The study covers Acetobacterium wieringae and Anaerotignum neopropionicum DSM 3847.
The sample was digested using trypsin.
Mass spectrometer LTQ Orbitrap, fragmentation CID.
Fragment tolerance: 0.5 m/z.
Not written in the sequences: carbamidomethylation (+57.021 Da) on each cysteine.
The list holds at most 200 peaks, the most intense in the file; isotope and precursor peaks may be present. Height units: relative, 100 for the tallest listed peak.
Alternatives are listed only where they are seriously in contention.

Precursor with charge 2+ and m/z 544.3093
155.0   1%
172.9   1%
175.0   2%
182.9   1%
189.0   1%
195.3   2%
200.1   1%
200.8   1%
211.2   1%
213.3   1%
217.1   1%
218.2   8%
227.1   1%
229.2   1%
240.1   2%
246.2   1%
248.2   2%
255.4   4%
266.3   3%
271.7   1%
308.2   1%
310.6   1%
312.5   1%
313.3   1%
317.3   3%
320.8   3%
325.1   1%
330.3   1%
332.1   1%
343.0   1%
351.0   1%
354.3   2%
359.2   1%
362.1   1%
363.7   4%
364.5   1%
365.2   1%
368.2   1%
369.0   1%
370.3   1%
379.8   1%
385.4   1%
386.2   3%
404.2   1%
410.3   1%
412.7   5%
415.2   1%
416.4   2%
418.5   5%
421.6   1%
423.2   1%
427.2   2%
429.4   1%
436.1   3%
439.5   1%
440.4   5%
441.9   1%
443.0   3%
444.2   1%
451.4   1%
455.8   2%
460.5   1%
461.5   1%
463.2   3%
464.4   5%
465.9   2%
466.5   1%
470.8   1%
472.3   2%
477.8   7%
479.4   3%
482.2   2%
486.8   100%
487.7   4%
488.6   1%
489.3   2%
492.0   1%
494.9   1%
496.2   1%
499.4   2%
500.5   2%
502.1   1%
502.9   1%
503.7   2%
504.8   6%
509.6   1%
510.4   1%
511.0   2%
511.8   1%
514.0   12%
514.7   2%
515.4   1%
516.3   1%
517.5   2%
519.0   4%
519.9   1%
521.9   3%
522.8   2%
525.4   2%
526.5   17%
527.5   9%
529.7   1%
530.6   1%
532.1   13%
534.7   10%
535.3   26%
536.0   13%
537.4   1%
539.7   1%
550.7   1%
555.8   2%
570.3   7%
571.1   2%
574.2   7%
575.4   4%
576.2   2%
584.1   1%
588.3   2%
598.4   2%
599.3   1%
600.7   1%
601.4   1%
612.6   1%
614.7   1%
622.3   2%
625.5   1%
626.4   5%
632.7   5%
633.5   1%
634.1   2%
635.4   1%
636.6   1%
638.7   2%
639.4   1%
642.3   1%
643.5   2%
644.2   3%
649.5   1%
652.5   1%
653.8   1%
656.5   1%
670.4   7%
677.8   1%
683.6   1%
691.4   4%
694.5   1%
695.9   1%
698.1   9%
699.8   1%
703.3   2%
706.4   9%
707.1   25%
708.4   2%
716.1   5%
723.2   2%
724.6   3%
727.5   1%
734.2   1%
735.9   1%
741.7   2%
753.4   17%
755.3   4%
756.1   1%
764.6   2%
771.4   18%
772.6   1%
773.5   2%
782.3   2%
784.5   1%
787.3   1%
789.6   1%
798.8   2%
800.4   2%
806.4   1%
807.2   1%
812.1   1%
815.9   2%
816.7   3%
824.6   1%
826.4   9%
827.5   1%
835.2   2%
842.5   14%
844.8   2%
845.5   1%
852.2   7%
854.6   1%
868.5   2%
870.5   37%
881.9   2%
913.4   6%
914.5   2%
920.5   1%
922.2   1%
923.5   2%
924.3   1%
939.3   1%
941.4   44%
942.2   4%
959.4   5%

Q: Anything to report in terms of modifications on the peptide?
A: No, none.

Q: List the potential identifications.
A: DRLEGVTVAK (very high, 99%)

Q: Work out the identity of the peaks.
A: 218.2 = y2+ | 317.3 = y3+ | 486.8 = y9++ | 499.4 = y5-H2O+ | 535.3 = p-H2O++ | 670.4 = b6+ | 753.4 = b7-H2O+ | 771.4 = b7+ | 772.6 = b7+ isotope | 842.5 = a8+ | 870.5 = b8+ | 923.5 = b9-H2O+ | 941.4 = b9+